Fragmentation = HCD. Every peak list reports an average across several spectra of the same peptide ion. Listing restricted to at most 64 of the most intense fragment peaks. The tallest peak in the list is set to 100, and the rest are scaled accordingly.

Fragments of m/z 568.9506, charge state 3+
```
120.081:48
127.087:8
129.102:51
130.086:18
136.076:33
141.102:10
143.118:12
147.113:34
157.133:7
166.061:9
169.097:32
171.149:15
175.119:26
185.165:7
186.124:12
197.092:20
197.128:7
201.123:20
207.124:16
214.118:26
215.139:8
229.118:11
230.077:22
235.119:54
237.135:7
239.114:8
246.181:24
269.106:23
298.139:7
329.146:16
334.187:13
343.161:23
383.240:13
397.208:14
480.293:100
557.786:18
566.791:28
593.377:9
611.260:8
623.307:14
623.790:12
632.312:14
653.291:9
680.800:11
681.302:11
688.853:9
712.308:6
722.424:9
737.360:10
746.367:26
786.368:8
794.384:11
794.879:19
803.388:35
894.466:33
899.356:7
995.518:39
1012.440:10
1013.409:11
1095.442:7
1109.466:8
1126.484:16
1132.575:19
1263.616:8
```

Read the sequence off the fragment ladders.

Given a precursor m/z of 568.9506 and a charge of 3+, the neutral mass equals 1703.830 Da.

y ladder, starting at 19.018 for water plus a proton, read from the C-terminus:
y1 147.113: +128.095 = K
y2 246.181: +99.068 = V
y3 383.240: +137.059 = H
y4 480.293: +97.053 = P
y5 593.377: +113.084 = L/I
y6 722.424: +129.047 = E
y8 894.466: +172.042 = perhaps D + G (order unknown)
y9 995.518: +101.052 = T
y10 1132.575: +137.057 = H
y11 1263.616: +131.041 = M
Delta mass, final y ion to intact peptide (MH+): 441.22 = unidentified residues

b series, N-terminal residue first, counted from a proton (1.007):
b2 214.118: +213.111 = perhaps G + R, or N + V (order unknown)
b3 329.146: +115.028 = D

Across the two ladders, b 329.146 to the complement of y 1263.616: 113.08 = L/I

Partial sequence: [213.111 Da]DLMHT[172.042 Da]ELPHVK. Leu and Ile weigh the same, so both are written L.

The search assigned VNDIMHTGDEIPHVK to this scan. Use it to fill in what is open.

213.111: VN, 213.111 by calculation
172.042: GD, 172.048 by calculation
Calculated mass 1703.830 Da; observed 1703.830 Da.

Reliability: high
Matched peaks:
  480.29 y4
  235.12 internal PH
  129.10 y1-H2O
  995.52 y9
  803.39 y14^2
  147.11 y1
  894.47 y8
  566.79 y10^2
  746.37 y13^2
  214.12 b2
  246.18 y2
  343.16 internal NDI
  269.11 internal MH
  230.08 internal ND
  201.12 internal DI-CO
  197.09 b2-NH3
  794.88 y14-NH3^2
  1132.58 y10
  557.79 y10-H2O^2
  130.09 y1-NH3
  207.12 internal PH-CO
  329.15 b3
  632.31 y11^2
  623.31 y11-H2O^2
  334.19 internal PHV
  383.24 y3
  186.12 a2
  794.38 y14-H2O^2
  229.12 internal DI
  737.36 y13-H2O^2
  593.38 y5
  722.42 y6
  653.29 b12-NH3^2
  688.85 y12^2
  1263.62 y11
  239.11 internal HT
  1095.44 b10-NH3
  237.14 internal HV